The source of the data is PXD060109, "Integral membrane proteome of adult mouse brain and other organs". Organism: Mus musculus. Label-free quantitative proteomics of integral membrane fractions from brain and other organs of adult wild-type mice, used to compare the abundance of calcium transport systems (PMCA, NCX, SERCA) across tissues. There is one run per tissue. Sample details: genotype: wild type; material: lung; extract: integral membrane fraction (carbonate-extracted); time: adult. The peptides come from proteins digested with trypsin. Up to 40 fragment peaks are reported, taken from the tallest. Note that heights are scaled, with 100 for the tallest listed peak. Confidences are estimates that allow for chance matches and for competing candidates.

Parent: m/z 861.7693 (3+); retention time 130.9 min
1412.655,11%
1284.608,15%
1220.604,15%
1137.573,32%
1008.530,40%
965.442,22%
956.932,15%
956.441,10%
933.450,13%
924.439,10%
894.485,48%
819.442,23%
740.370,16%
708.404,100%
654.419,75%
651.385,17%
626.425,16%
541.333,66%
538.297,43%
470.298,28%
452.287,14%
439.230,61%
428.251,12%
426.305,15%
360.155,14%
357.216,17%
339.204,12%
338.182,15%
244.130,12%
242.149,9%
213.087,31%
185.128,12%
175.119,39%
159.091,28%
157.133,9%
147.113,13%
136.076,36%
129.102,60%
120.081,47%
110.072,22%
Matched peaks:
ion	m/z
F immonium	120.081
Y immonium	136.076
internal-IA-CO	157.133
W immonium	159.091
y1	175.119
internal-IA	185.128
internal-PD	213.087
internal-DK	244.130
y2	338.182
b3-H2O	339.204
b3	357.216
internal-PDF	360.155
internal-KIAI	426.305
internal-DKIA	428.251
y3	439.230
b4-H2O	452.287
b4	470.298
y4	538.297
b5	541.333
a6	626.425
y5	651.385
b6	654.419
y6	708.404
y7	894.485
y17-CH4SO++	933.450
y17-H2O++	956.441
y17-NH3++	956.932
y17++	965.442
y8	1008.530
y9	1137.573
y10-CH4SO	1220.604
y10	1284.608
y12	1412.655
Match: LDKIAIPDFGTGAM(+15.99)ENWGLVTYR
Probability: 99%
Mods: oxidation on M14
Cleavages seen: 15 of 22
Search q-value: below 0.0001
Observed mass: 2582.286 Da